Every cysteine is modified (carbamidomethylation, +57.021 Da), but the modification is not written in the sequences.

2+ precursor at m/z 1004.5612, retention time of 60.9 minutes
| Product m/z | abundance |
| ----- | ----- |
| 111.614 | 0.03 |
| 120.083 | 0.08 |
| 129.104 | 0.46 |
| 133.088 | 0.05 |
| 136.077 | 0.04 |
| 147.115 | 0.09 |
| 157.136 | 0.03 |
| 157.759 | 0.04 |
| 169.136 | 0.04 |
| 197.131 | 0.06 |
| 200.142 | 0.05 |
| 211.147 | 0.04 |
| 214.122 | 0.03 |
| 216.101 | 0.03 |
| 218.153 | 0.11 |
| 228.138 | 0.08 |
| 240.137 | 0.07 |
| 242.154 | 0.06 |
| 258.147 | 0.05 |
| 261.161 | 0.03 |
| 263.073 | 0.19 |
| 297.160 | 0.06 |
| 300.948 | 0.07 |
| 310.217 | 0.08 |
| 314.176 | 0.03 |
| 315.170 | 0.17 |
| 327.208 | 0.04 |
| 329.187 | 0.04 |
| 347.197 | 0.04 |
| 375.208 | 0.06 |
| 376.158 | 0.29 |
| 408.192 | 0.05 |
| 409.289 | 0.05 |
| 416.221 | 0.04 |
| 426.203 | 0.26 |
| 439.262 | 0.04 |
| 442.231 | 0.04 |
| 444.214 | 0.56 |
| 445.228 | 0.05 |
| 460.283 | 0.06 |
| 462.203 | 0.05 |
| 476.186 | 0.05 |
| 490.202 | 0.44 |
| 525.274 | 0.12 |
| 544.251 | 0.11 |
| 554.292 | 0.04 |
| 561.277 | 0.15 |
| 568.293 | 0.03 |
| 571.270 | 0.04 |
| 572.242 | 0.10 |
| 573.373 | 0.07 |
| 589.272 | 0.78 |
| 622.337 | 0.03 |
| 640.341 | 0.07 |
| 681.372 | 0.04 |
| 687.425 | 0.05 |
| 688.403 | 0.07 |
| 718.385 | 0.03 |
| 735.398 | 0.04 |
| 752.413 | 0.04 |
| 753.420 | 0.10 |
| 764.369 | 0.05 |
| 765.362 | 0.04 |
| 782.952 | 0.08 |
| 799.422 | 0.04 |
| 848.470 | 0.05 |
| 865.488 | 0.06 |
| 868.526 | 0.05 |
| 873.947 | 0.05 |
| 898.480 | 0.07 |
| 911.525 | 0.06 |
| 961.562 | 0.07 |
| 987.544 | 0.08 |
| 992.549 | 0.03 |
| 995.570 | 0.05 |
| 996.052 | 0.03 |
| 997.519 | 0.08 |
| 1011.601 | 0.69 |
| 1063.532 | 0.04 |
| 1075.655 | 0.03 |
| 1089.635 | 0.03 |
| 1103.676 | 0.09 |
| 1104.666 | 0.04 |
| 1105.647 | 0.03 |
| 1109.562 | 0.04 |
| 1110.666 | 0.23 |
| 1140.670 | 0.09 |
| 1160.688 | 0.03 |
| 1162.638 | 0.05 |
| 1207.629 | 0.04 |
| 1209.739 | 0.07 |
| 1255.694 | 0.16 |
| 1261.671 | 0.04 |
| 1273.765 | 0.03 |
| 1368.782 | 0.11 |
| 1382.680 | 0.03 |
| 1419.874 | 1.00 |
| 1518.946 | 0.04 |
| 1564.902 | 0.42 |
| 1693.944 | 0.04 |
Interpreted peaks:
129.104 → y1-H2O
147.115 → y1
200.142 → y2-H2O
218.153 → y2
297.160 → b3-H2O
310.217 → int. PVI
314.176 → int. LEA
315.170 → b3
329.187 → y3-H2O
347.197 → y3
416.221 → a4
426.203 → b4-H2O
439.262 → int. EPVI
444.214 → b4
460.283 → y4
554.292 → int. PVIDE
573.373 → y5
640.341 → b6
688.403 → y6
718.385 → b13²⁺
753.420 → b7
782.952 → y14²⁺
911.525 → y16²⁺
996.052 → precursor-NH3²⁺
1140.670 → y10
1207.629 → b11
1255.694 → y11
1368.782 → y12
1564.902 → y14
1693.944 → y15
Peptide: GEKEPVIDEPLIDILEAK
Match confidence: very strong
Mods: none; Backbone bonds with an ion: 13 of 17; Source protein: GNAT family N-acetyltransferase (RAK27_02850, A0AAW9JZK9); Protein's organism: Carnobacterium maltaromaticum; Neutral mass: 2007.108 Da; Order not shown by the fragments: G1-E2, P5-V6, E9-L11
Likely co-fragmented peptide: M(+15.99)DLNVPLVVPQVNELALK (2+, m/z 1004.58): b2 263.073, b3 376.158, b4 490.202, b5 589.272, b8 898.480, y9 1011.601, y10 1110.666, y11 1209.739, y13 1419.874, y14 1518.946

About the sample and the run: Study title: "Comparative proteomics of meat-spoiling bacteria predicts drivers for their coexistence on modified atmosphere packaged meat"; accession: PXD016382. For digestion, trypsin was used. Mass spectrometer Q Exactive HF-X, fragmentation HCD.